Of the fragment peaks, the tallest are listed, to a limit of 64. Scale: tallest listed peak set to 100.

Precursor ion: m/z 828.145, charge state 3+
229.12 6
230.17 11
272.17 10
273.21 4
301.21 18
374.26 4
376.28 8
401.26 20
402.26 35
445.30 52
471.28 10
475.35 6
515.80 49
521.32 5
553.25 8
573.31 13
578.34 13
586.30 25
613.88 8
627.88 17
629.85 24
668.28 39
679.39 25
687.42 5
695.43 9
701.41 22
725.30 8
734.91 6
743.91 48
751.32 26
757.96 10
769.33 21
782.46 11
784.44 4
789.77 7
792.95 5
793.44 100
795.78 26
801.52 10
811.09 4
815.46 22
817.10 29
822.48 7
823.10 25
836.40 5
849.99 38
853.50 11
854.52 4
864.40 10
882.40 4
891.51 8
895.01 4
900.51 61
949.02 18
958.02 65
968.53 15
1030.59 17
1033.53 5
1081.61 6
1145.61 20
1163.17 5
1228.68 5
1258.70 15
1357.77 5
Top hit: [TMT6plex]-DLK[TMT6plex]PENVFIDASGYVK[TMT6plex]
Probability: 90%
Modified residues: a TMT 6/10/11-plex tag on the N-terminus, a TMT 6/10/11-plex tag on K3 and a TMT 6/10/11-plex tag on K16 | Monoisotopic mass: 2481.4088 Da | Bonds covered: 10 of 15 | Order not shown by the fragments: D1-E5, G13-Y14
Ion assignments: y_1 376.28; y_2 475.35; y_4 695.43; y_5 782.46; y_6 853.50; y_7 968.53; y_8 1081.61; y_9 1228.68; b_5²⁺ 521.32; b_6²⁺ 578.34; b_7²⁺ 627.88; b_8²⁺ 701.41; b_9²⁺ 757.96; b_10²⁺ 815.46; prec-NH3³⁺ 822.48; tag ion 230.17

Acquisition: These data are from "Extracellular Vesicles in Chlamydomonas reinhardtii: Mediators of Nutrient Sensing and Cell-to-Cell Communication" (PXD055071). Organism of origin: Chlamydomonas reinhardtii. Experimental condition: material: extracellular vesicles from culture medium. The proteins were cleaved with trypsin. Which instrument and fragmentation? Orbitrap Fusion and HCD.